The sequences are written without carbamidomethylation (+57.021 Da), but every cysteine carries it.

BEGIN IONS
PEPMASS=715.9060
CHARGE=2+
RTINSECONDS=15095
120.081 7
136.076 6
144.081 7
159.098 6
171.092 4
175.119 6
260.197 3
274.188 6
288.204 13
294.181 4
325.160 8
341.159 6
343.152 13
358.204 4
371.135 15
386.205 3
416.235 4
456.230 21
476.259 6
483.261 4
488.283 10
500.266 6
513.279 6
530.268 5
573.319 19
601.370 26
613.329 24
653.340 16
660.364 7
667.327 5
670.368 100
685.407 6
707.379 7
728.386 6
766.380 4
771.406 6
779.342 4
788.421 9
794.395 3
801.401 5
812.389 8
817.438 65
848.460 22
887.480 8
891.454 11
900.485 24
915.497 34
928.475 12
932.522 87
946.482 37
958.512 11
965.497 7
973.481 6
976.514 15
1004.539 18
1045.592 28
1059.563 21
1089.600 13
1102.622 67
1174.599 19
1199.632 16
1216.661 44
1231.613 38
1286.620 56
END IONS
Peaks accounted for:
| m/z | ion |
|---|---|
| 175.12 | y1 |
| 288.20 | y2 |
| 488.28 | y4 |
| 601.37 | y5 |
| 932.52 | y7 |
| 1045.59 | y8 |
| 1102.62 | y9 |
| 1216.66 | y10 |
| 386.21 | b4 |
| 915.50 | y7-NH3 |
| 1199.63 | y10-NH3 |
Peptide matches: {"LTNGIW(diox)ILAELR": "highly likely"}
Molecular formula: C65H107N17O19; Calculated monoisotopic mass: 1429.7929 Da; Mass error: +3.2 ppm; Explained intensity: 31%; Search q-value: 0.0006; Taxon: Homo sapiens; Precursor neutral mass: 1429.797 Da

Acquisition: The study's record names Homo sapiens and Toxoplasma gondii RH. The sample: strain: RH AP2XII-1 mAID / AP2XI-2 mAID; material: infected human foreskin fibroblast cells; genotype: AP2XII-1 and AP2XI-2 conditional double knockdown (auxin-inducible degron); treatment: indole-3-acetic acid (AP2 depletion); time: 48 h; medium: DMEM with 10% fetal bovine serum. The digesting enzyme was trypsin. Acquisition instrument: Q Exactive HF.